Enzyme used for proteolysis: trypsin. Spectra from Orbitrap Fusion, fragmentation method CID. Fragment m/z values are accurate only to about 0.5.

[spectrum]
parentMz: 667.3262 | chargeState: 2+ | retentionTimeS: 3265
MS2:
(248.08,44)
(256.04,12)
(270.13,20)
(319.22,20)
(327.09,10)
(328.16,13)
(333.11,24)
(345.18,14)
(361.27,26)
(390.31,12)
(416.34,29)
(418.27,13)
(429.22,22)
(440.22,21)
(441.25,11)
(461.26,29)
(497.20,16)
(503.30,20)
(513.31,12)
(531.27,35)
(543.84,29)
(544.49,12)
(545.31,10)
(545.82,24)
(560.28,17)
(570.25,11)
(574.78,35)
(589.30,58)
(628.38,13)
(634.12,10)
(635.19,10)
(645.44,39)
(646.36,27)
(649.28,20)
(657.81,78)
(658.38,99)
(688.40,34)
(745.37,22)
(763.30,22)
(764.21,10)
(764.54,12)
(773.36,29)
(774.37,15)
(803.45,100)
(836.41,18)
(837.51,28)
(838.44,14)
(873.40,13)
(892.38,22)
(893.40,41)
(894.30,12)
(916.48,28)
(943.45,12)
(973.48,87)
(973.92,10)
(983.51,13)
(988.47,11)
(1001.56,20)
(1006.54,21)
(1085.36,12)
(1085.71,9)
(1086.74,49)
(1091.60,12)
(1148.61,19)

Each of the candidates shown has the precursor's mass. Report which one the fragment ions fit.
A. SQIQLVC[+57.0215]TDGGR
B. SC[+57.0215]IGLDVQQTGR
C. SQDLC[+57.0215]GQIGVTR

Chosen: B (SC[+57.0215]IGLDVQQTGR). Matched fragment ions of the b and y series: 5 for A, 18 for B and 2 for C.

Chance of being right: 99%
Fragment assignments: 803.45 y7; 658.38 precursor-H2O 2+; 973.48 y9; 589.30 y5; 1086.74 y10; 248.08 b2; 531.27 b5; 688.40 y6; 461.26 y4; 543.84 y10 2+; 916.48 y8; 361.27 b3; 333.11 y3 or a3; 745.37 b7; 1001.56 b9; 503.30 a5; 418.27 b4; 628.38 b6-H2O; 983.51 b9-H2O; 873.40 b8; 513.31 b5-H2O